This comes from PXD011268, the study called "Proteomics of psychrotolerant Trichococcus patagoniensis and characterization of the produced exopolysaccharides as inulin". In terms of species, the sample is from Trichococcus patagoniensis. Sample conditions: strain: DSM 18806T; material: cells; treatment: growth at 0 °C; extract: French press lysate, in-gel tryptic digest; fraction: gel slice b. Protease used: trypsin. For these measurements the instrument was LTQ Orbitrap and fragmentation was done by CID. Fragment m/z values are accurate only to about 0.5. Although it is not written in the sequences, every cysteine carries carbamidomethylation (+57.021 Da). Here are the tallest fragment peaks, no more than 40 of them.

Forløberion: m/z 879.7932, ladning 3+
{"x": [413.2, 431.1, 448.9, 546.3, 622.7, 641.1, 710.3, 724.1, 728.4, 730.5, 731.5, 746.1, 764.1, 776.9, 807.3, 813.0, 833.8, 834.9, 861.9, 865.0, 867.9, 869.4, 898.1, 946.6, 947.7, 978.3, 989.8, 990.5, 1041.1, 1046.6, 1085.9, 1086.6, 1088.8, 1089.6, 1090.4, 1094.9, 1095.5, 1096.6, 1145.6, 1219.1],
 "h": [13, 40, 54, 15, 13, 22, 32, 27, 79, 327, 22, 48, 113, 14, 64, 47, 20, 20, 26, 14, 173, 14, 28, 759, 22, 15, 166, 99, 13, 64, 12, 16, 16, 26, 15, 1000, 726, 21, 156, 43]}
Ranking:
  EAFTPLSPGANPSYSSPYKGALAALK - 0.90
PTMs: none | Share of listed intensity explained: 57% | Cleavages seen: 8 of 25 | Protein: Formate acetyltransferase (C8U37_10680, A0A2T5IM95) | Organism: Trichococcus patagoniensis | Stretches of unproven order: E1-A2, G9-A10, N11-K26
Fragment ions: 431.1 b4-H2O; 730.5 y22+++; 764.1 y23+++; 833.8 y16++; 898.1 y18++; 946.6 y19++; 990.5 y20++; 1046.6 y21++; 1094.9 y22++; 1219.1 y24++